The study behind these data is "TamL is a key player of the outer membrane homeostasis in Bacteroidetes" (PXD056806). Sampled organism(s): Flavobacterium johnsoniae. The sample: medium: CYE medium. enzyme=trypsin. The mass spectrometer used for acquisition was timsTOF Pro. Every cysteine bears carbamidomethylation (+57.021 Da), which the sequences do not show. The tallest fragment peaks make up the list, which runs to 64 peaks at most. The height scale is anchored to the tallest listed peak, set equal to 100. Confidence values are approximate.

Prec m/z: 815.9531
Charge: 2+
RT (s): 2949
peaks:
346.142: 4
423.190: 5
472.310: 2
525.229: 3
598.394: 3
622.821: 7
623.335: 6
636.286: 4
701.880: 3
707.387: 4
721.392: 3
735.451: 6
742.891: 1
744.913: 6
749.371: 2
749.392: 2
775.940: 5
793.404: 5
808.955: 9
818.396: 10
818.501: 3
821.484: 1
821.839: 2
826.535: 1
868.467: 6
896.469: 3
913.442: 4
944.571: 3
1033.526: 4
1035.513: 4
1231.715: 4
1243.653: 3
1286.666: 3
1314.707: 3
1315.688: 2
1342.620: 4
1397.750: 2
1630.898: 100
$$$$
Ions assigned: y6 = 598.394, y7 +H = 735.451, b6 = 636.286, b7 +I = 749.392, b8 +F = 896.469, b9 +H = 1033.526, b11 +PI = 1243.653, b12 +A = 1314.707, b13^2+ +V = 707.387, b14^2+ +A = 742.891, y13-H2O = 1397.750, a7 = 721.392, p = 1630.898
Candidate sequences:
* KSGEAYIFHPIAVAK [0.90]
Chemical formula: C77H119N19O20; Theoretical neutral mass: 1629.8879 Da; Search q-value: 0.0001; Order not fixed by the main ion series: K1-Y6, P10-I11